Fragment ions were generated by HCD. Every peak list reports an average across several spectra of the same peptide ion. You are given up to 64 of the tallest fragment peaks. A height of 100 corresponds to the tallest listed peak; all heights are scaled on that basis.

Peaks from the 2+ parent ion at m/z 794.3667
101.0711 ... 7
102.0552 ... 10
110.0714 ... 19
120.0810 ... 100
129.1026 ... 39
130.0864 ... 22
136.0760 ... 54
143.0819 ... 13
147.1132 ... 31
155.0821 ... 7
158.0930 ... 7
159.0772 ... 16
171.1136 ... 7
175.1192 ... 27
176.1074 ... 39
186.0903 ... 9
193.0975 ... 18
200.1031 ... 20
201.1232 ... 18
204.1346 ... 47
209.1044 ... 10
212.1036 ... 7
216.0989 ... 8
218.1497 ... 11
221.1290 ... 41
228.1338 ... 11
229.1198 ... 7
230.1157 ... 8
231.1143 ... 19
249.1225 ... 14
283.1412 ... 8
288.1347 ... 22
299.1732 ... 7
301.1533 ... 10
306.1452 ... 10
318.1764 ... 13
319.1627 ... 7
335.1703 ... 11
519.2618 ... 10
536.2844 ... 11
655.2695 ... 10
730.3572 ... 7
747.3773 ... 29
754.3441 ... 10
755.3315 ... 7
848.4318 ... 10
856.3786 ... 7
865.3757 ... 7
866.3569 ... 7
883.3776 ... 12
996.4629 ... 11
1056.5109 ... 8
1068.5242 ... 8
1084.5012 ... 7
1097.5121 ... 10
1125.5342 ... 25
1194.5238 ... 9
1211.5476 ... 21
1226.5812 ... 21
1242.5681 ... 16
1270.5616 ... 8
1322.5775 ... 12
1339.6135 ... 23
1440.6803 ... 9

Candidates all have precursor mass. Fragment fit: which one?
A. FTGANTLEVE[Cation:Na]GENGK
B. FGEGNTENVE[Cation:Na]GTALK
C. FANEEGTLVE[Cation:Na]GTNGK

FTGANTLEVE[Cation:Na]GENGK, listed as A.

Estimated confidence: near certain
Peaks accounted for:
imm(E) 102.0552
imm(F) 120.0810
y1-H2O 129.1026
y1-NH3 130.0864
y1 147.1132
AN-CO internal 158.0930
TG internal 159.0772
AN internal 186.0903
EV-CO internal 201.1232
y2 204.1346
TGA-H2O internal 212.1036
NT internal 216.0989
a2 221.1290
EV internal 229.1198
TGA internal 230.1157
b2-H2O 231.1143
b2 249.1225
b3-H2O 288.1347
y3-NH3 301.1533
b3 306.1452
y3 318.1764
y6 655.2695
y7 754.3441
y8-H2O 865.3757
y8-NH3 866.3569
y8 883.3776
y9 996.4629
a10 1056.5109
b10 1084.5012
y10 1097.5121
y11-NH3 1194.5238
y11 1211.5476
a12 1242.5681
b12 1270.5616
y13-NH3 1322.5775
y13 1339.6135